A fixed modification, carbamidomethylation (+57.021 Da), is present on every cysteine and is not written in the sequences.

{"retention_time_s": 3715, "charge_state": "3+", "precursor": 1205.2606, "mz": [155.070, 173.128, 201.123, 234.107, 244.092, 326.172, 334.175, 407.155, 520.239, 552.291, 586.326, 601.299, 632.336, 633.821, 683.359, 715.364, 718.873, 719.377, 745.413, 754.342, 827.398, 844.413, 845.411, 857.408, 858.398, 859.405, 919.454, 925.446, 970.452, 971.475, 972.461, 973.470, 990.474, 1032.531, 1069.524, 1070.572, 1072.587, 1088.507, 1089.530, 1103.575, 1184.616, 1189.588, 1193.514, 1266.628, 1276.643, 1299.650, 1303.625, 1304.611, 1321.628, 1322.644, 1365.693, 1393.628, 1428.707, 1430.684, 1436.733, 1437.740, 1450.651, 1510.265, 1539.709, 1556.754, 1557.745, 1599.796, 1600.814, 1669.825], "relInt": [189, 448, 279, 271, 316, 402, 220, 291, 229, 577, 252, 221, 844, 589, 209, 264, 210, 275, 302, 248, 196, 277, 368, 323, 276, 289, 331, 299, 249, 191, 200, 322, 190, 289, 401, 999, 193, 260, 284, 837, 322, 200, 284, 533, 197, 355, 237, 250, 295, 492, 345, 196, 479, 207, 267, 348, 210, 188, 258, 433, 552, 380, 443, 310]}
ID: VVGEKDQYIAYVAYPLDLFEEGSVTNM[Oxidation]FTSIV [fairly confident]
PTMs: oxidation on M27
Elemental formula: C166H249N35O53S
Mass error: +0.4 ppm
Share of listed intensity explained: 33%
Bonds covered: 8 of 31
Precursor neutral mass: 3612.760 Da
Cleavage: one end was not made by the enzyme
Ion assignments: y7 827.40, b8 919.45, b9 +I 1032.53, b10 +A 1103.58, b10^2+ 552.29, b11 +Y 1266.63, b11^2+ 633.82, b12 +V 1365.69, b12^2+ 683.36, b13 +A 1436.73, b13^2+ 718.87, b14 +Y 1599.80, internal PLD 326.17, internal AYV 334.18, internal DQY 407.16, internal DQYI 520.24, internal PLDLF 586.33, internal PLDLFE 715.36, b13^2+ isotope 719.38, b13 isotope 1437.74

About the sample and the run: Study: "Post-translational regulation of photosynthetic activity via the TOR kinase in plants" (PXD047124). The material is from Nicotiana benthamiana. Conditions of this sample: material: leaf; treatment: AZD-8055 (TOR inhibitor); dose: 10 µM. The enzyme used for digestion was trypsin. Instrument: Q Exactive; fragmentation: HCD.